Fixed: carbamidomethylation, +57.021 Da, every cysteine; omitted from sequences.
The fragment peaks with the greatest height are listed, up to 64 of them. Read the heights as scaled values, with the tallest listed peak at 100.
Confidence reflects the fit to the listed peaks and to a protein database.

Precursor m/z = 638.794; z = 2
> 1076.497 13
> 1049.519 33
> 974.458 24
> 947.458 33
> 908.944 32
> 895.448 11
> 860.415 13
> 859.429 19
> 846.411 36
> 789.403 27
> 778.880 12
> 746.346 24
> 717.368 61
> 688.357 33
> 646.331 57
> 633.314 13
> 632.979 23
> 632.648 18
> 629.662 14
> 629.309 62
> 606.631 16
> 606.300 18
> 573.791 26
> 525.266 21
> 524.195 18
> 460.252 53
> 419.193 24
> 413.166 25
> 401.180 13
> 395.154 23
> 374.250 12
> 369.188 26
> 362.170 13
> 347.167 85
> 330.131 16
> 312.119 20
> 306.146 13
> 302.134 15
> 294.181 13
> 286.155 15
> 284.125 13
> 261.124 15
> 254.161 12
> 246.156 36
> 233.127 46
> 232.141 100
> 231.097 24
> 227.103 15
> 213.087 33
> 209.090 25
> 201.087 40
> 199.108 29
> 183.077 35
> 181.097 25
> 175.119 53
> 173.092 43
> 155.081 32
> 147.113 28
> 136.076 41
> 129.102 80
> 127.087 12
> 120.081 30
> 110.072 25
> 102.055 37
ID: EAETEAWIN(+0.98)GR [firm, 99%]
PTMs: deamidation on N9 | Elemental formula: C54H81N15O21 | Calculated mass: 1275.5731 Da | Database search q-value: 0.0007 | Source protein: Phosphoadenylyl-sulfate reductase (Thioredoxin) (Esi_0274_0029, D7FUM6) | Residues whose order the peaks leave open: E1-A2
Explained peaks:
175.119,y1
232.141,y2
347.167,y3
460.252,y4
646.331,y5
717.368,y6
846.411,y7
947.458,y8
1076.497,y9
201.087,b2
330.131,b3
629.309,y5-NH3
183.077,b2-H2O
312.119,b3-H2O
413.166,b4-H2O
102.055,a1
173.092,a2
302.134,a3
213.087,internal-ET-H2O
231.097,internal-ET

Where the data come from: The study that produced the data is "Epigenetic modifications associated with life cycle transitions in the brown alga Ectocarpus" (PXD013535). Derived from Ectocarpus siliculosus. The sample: strain: Ec32; material: histones from isolated nuclei; extract: acid-extracted histones, SDS-PAGE gel band, protease digest. The protein sample was treated with trypsin for digestion. Run on Q Exactive HF-X, fragmented with HCD.